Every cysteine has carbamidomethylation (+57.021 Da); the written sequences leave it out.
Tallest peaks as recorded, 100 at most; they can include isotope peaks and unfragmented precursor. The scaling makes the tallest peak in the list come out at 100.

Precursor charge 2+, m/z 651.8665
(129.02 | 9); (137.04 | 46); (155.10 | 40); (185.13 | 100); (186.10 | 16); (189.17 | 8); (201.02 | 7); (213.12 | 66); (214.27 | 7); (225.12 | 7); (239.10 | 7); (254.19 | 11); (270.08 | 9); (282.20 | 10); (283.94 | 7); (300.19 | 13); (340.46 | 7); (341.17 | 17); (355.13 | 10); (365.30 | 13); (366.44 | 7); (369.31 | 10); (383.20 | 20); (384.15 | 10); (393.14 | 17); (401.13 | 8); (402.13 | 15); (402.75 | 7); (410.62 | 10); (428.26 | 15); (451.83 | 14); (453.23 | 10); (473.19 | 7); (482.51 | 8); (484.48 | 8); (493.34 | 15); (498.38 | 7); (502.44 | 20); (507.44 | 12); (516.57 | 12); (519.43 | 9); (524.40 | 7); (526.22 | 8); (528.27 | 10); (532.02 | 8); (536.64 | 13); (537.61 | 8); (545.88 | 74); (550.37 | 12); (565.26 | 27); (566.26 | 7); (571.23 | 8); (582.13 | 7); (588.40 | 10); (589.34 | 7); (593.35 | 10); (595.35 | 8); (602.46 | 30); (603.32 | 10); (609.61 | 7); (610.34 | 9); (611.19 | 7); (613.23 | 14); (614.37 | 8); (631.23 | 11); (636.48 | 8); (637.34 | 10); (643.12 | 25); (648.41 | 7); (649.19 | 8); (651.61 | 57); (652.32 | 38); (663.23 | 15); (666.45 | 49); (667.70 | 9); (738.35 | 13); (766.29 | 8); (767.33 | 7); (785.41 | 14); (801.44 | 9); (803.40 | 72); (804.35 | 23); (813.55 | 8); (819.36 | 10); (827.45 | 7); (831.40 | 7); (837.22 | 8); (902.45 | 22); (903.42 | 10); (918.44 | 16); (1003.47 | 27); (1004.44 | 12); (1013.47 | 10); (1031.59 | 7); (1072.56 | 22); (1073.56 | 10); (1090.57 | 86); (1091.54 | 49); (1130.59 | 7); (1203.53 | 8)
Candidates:
- VLSTVHTHSSVK(+8) 99%
PTMs: a heavy SILAC label on K12
Theoretical neutral mass: 1301.7183 Da
Mass error: +0.1 ppm
Cleavages seen: 11 of 11
Protein match: Aminoacyl tRNA synthase complex-interacting multifunctional protein 2 (AIMP2, Q13155)
Taxon: Homo sapiens
Neutral mass: 1301.718 Da
What each peak is:
137.04: y1-H2O+
155.10: y1+
185.13: a2+
213.12: b2+
254.19: y2+
282.20: b3-H2O+
300.19: b3+
341.17: y3+
383.20: b4-H2O+
401.13: b4+
428.26: y4+
451.83: y8++
502.44: y9++
545.88: y10++
565.26: y5+
566.26: y5+ iso1
602.46: y11++
637.34: b6+
643.12: prec-H2O++
648.41: y6-H2O+
666.45: y6+
738.35: b7+
785.41: y7-H2O+
803.40: y7+
804.35: y7+ iso1
902.45: y8+
903.42: y8+ iso1
1003.47: y9+
1004.44: y9+ iso1
1031.59: b10-H2O+
1072.56: y10-H2O+
1090.57: y10+
1091.54: y10+ iso1
1130.59: b11-H2O+
1203.53: y11+

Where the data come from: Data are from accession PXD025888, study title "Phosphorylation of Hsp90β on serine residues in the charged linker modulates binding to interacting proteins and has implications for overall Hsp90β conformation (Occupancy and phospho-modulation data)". Taxon: Homo sapiens. These spectra were measured on Orbitrap Fusion. Fragment tolerance: 0.5 m/z.